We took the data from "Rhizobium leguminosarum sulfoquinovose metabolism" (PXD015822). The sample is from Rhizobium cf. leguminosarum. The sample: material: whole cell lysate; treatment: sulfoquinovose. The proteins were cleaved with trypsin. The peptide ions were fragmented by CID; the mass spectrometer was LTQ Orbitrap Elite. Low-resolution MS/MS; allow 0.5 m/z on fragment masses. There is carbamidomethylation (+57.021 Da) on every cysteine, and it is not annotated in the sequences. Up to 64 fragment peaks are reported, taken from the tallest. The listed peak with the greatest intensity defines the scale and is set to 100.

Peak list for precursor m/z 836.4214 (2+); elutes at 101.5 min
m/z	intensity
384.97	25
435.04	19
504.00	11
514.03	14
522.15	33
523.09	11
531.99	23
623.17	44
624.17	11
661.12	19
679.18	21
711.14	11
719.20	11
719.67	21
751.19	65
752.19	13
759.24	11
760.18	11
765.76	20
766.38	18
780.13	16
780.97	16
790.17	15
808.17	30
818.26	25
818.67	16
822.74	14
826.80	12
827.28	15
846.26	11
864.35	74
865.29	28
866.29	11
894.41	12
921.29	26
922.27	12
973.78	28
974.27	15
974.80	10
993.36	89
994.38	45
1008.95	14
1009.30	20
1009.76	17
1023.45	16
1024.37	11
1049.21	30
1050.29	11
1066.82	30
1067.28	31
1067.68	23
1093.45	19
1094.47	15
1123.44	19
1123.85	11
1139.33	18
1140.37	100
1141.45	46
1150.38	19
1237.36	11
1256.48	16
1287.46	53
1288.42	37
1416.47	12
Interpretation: SPAEFFELQTSFLR (80%); alternatively SPAEFFELQTSFIR (15%)
Measured neutral mass: 1670.828 Da
Matched peaks, taking the likeliest candidate: b4 = 384.97; y3 = 435.04; b5-18 = 514.03; y4 = 522.15; y4 13C = 523.09; b5 = 531.99; y5 = 623.17; y5 13C = 624.17; b6-18 = 661.12; b6 = 679.18; y6 = 751.19; y6 13C = 752.19; b7-18 = 790.17; b7 = 808.17; parent-18^2+ = 827.28; y7-18 = 846.26; y7 = 864.35; y7 13C = 865.29; b8 = 921.29; b8 13C = 922.27; y8 = 993.36; y8 13C = 994.38; b9 = 1049.21; b9 13C = 1050.29; y9-17 = 1123.44; y9 = 1140.37; y9 13C = 1141.45; b10 = 1150.38; b11 = 1237.36; y10 = 1287.46; y10 13C = 1288.42; y11 = 1416.47